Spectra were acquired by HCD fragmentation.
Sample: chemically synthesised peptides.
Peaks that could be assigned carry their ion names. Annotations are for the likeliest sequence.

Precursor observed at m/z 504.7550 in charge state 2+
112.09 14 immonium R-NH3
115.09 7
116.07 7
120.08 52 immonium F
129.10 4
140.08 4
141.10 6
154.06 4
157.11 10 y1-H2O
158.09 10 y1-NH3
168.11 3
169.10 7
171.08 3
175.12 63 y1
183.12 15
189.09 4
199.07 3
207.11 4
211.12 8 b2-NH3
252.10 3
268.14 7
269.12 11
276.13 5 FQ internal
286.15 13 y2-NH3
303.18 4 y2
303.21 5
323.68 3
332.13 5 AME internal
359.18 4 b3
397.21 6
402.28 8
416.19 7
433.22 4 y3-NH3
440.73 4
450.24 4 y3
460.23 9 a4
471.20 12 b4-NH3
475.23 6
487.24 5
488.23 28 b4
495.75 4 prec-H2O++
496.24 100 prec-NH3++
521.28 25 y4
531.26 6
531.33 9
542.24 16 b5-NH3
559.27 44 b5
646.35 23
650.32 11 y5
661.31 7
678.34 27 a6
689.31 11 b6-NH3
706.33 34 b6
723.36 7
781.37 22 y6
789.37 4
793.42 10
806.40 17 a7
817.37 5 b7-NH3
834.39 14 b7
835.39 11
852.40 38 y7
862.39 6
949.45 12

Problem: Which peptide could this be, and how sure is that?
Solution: RAMEAFQR [very strong]
Further peaks fit a co-eluting peptide: ESFDEVKR [z=2] - 303.21 (y2), 402.28 (y3), 531.33 (y4), 646.35 (y5), 793.42 (y6), 835.39 (b7)